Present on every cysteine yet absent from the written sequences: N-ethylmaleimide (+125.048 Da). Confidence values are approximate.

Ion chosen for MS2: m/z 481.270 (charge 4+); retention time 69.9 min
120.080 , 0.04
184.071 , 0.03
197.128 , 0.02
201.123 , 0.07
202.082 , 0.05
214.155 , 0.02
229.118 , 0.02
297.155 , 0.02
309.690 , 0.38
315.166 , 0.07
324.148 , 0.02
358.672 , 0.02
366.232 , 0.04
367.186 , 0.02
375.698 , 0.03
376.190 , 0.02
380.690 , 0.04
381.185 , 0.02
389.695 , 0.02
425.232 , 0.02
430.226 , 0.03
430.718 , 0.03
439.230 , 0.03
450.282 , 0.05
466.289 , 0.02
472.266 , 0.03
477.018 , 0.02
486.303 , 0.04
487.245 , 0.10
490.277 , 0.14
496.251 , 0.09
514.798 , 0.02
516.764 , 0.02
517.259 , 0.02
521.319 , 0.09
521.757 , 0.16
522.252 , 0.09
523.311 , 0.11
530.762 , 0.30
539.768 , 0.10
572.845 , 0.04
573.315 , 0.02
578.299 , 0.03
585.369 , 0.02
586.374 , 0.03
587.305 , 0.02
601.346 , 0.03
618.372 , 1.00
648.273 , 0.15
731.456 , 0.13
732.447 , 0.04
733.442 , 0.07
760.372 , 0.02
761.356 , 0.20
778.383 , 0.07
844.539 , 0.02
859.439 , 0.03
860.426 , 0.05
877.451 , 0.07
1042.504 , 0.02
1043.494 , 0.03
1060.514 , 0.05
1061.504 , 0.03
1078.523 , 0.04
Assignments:
* 450.28 = y3
* 521.32 = y4
* 618.37 = y5
* 309.69 = y5++
* 731.46 = y6
* 366.23 = y6++
* 844.54 = y7
* 466.29 = y8++
* 523.31 = y9++
* 572.85 = y10++
* 778.38 = b7
* 389.70 = b7++
* 877.45 = b8
* 439.23 = b8++
* 496.25 = b9++
* 1078.52 = b10
* 539.77 = b10++
* 601.35 = y5-NH3
* 514.80 = y9-NH3++
* 648.27 = b6-NH3
* 324.15 = b6-H2O++
* 760.37 = b7-H2O
* 761.36 = b7-NH3
* 380.69 = b7-H2O++
* 381.19 = b7-NH3++
* 859.44 = b8-H2O
* 860.43 = b8-NH3
* 430.23 = b8-H2O++
* 430.72 = b8-NH3++
* 487.25 = b9-H2O++
* 1060.51 = b10-H2O
* 1061.50 = b10-NH3
* 530.76 = b10-H2O++
* 587.31 = b11-H2O++
* 214.16 = a2
* 477.02 = precursor-NH3++++
* 184.07 = internal NS-H2O
* 201.12 = internal SL
* 202.08 = internal NS
* 297.16 = internal NSL-H2O
* 315.17 = internal NSL
* 472.27 = internal PAFR
* 120.08 = imm F
Possible sequences:
1. QLGHDNLVNSLLPAFRK (confident)
PTMs: none; Share of listed intensity explained: 81%; Order not fixed by the main ion series: Q1-L7, F15-K17

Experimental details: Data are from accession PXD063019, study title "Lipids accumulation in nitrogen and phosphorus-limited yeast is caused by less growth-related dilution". Species in the dataset: Yarrowia lipolytica and Rhodotorula toruloides. Cryomilled cells lysed in SDS, reduced, NEM-alkylated, methanol-chloroform precipitated, UPS2 spiked, LysC/trypsin digested, medium-pH reverse-phase fractionated into 24 fractions; label-free DDA on nLC-1200 with Orbitrap Fusion Lumos, 90-min gradient. Recorded for this sample: strain: IFO0880; material: cells; method: label-free data-dependent acquisition, Orbitrap Fusion Lumos. Enzymatic digestion was performed using trypsin. The peptide ions were fragmented by HCD.